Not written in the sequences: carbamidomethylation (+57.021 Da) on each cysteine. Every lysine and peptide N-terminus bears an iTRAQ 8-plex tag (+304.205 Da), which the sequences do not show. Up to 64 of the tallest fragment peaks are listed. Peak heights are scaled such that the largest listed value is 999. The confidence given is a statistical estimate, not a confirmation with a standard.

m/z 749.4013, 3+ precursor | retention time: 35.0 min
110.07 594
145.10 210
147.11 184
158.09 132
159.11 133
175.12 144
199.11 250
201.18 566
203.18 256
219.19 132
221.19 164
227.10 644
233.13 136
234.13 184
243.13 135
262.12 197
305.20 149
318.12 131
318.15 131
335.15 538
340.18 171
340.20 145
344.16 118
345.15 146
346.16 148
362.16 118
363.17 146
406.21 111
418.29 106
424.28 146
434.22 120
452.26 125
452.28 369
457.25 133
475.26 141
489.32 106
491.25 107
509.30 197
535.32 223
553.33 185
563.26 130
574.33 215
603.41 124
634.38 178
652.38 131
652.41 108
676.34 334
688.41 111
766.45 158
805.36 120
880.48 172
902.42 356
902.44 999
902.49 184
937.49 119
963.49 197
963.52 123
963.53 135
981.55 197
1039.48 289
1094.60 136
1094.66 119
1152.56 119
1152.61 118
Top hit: FTVNNTILHPEIVECR (99%)
Modifications: only the fixed ones; Theoretical neutral mass: 2245.1832 Da; Precursor mass error: -0.5 ppm; Precursor neutral mass: 2245.182 Da
Fragment ions:
110.07	imm. H
158.09	y1-NH3
175.12	y1
199.11	internal PE-CO
227.10	internal PE
243.13	internal EI
318.12	y2-NH3
335.15	y2
424.28	a1
452.28	b1
535.32	b2-H2O
553.33	b2
563.26	y4
634.38	b3-H2O
652.41	b3
676.34	y5
766.45	b4
880.48	b5
902.44	y7
963.52	b6-H2O
981.55	b6
1039.48	y8
1094.60	b7
1152.56	y9

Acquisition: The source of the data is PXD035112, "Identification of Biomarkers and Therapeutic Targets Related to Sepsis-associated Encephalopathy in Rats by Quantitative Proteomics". Species sampled: Rattus norvegicus. Sample details: strain: Sprague-Dawley; material: whole brain tissue; time: 24 h after surgery; mixed groups: cecal ligation and puncture sepsis and sham surgery. The protease used was trypsin. The instrument in this experiment was TripleTOF 5600.